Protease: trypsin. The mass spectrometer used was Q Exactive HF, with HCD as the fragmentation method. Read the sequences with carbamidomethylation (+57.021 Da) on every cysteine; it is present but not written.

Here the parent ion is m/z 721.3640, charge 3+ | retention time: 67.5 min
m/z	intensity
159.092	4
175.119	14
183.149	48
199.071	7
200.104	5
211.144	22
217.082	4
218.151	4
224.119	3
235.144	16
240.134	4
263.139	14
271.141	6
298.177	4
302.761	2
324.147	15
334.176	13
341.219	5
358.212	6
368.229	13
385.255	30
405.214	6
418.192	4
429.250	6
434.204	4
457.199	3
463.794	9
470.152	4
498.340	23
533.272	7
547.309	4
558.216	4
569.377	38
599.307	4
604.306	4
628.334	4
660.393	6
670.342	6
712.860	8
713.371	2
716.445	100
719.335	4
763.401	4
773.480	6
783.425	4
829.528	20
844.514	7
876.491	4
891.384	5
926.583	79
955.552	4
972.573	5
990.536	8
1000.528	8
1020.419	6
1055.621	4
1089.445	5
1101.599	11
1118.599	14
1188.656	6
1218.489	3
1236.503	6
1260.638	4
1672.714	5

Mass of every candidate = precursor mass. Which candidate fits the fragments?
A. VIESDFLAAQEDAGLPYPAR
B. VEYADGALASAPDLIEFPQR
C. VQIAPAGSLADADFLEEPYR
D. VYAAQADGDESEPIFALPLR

Best fit: D

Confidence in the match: confident
What each peak is: 716.445 [y6+], 926.583 [y8+], 183.149 [int PI-CO], 569.377 [y5+], 385.255 [y3+], 498.340 [y4+], 211.144 [int PI], 829.528 [y7+], 235.144 [a2+], 263.139 [b2+], 175.119 [y1+], 334.176 [b3+], 368.229 [y3-NH3+], 463.794 [y8++], 199.071 [int ES-H2O], 533.272 [b5+], 429.250 [int PIFA], 271.141 [int AAQ], 405.214 [b4+], 358.212 [int PIF], 1020.419 [b10+], 1236.503 [b12+], 1089.445 [b11-H2O+], 891.384 [b9+], 200.104 [int AQ], 604.306 [b6+], 217.082 [int ES], 719.335 [b7+], 1055.621 [y9+], 434.204 [int YAAQ], 1218.489 [b12-H2O+], 713.371 [y13-H2O++]